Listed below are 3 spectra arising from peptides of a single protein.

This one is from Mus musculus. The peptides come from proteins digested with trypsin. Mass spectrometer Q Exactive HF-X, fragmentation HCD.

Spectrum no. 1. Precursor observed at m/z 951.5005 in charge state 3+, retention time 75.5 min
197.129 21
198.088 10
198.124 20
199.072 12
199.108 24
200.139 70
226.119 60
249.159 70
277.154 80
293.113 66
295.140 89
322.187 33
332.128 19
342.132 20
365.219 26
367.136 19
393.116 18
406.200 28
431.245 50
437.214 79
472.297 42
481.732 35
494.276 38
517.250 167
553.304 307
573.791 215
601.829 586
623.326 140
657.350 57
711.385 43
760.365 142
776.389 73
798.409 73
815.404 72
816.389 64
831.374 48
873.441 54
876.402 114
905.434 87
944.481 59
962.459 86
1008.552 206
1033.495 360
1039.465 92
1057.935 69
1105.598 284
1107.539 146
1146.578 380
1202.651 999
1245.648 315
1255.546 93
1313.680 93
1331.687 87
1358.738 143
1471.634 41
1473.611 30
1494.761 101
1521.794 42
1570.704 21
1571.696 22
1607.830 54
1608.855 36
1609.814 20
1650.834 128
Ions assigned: y7 (798.409); y9 +PL (1008.552); y10 +P (1105.598); y10^2 (553.304); y11 +P (1202.651); y11^2 (601.829); y12 +E (1331.687); y13 +Y (1494.761); y14 +L (1607.830); b3 +ALH (322.187); b4 +D (437.214); b7 +PLE (776.389); b8 +E (905.434); b9 +G (962.459); b9^2 (481.732); b10 +A (1033.495); b10^2 (517.250); b11 +L (1146.578); b11^2 (573.791); b12 +V (1245.648); b12^2 (623.326); b13 +L (1358.738); b14 +Y (1521.794); b15 +E (1650.834); y12-18 (1313.680); y12-18^2 (657.350); internal LY-28 (249.159); internal LY (277.154); internal YE (293.113); internal LYE (406.200)
Proposed peptides:
- ALHDPLEEGALVLYEPPPLSAHDQLK	99%

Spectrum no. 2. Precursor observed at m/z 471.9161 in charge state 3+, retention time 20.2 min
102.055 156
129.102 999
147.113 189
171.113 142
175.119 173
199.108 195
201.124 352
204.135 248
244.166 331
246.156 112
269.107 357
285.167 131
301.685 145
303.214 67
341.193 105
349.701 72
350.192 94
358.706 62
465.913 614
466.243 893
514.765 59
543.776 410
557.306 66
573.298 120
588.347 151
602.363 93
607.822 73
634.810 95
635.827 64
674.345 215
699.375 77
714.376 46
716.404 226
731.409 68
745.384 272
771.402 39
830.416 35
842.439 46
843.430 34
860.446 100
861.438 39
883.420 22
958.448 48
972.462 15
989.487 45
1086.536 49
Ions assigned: y1 +K (147.113); y2 +G (204.135); y5 +LRE (602.363); y5^2 (301.685); y6 +E (731.409); y7 +E (860.446); y8 +E (989.487); y9 +P (1086.536); y9^2 (543.776); y10^2 +K (607.822); y1-18 (129.102); y6-17 (714.376); y7-18 (842.439); y8-17 (972.462); p-18^3 (465.913); p-17^3 (466.243); imm. E (102.055)
Proposed peptides:
- QAKPEEELREGK	99%

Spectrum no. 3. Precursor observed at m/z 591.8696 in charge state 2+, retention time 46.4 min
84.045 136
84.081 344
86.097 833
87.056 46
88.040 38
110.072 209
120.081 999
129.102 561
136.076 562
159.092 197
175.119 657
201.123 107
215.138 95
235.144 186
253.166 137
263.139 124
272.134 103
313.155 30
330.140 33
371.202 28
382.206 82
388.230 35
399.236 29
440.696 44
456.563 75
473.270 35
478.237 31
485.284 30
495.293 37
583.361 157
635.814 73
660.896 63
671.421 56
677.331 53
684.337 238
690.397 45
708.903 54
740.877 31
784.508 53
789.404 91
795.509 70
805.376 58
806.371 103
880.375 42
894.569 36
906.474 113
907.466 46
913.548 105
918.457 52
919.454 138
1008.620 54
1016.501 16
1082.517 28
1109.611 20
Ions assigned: y1 +R (175.119); y3 +VN (388.230); y6 +IGI (671.421); y7 +L (784.508); y8 +E (913.548); b3 +LRE (399.236); b7 (795.509); b8 +V (894.569); b9 +N (1008.620); y2-17 (272.134); y3-17 (371.202); b2-17 (253.166); b3-17 (382.206); b4-17 (495.293); p-17^2 (583.361); imm. E-18 (84.045); imm. L/I (86.097); imm. N (87.056)
Proposed peptides:
- LRELIGIVNR	99%

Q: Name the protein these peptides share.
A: DNA repair and recombination protein RAD54-like (Rad54l, P70270).

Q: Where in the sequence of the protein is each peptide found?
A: ALHDPLEEGALVLYEPPPLSAHDQLK (108-133), LRELIGIVNR (381-390), QAKPEEELREGK (430-441).

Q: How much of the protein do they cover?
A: 6% of the protein: 48 of 747 residues.